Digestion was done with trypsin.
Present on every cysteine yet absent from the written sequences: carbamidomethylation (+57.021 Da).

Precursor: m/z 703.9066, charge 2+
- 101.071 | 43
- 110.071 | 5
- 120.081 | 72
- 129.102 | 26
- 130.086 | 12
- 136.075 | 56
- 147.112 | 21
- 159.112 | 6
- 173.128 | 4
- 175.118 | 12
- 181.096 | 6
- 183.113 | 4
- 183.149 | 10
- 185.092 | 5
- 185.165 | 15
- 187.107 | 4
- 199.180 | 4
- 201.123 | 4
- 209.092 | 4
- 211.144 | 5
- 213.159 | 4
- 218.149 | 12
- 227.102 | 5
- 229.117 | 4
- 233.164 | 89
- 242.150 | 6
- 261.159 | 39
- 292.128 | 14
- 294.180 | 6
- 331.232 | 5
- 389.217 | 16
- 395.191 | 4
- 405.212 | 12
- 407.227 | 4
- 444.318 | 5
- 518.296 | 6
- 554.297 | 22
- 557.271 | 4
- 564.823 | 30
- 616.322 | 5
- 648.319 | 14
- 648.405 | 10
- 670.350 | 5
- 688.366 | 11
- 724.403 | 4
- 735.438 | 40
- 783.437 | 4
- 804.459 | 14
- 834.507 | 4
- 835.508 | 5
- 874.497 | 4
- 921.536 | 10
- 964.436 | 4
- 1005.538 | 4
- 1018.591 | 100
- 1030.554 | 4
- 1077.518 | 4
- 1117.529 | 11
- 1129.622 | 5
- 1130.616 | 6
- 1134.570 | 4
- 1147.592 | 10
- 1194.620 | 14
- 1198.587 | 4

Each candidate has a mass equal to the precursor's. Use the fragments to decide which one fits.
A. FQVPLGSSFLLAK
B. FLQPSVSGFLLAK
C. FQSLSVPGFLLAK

(B)
b and y ion matches: 4 for A, 11 for B and 5 for C.

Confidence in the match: very high, 99%
Marked peaks:
m/z 147.112: y1
m/z 218.149: y2
m/z 331.232: y3
m/z 444.318: y4
m/z 648.405: y6
m/z 735.438: y7
m/z 834.507: y8
m/z 921.536: y9
m/z 1018.591: y10
m/z 261.159: b2
m/z 389.217: b3
m/z 129.102: y1-18
m/z 130.086: y1-17
m/z 201.123: y2-17
m/z 1129.622: y11-17
m/z 564.823: y11-18^2
m/z 233.164: a2
m/z 159.112: internal-SV-28
m/z 185.092: internal-PS
m/z 187.107: internal-SV
m/z 242.150: internal-LQ
m/z 292.128: internal-SGF
m/z 405.212: internal-SGFL
m/z 101.071: Imm-Q
m/z 120.081: Imm-F
m/z 1130.616: y11-17+i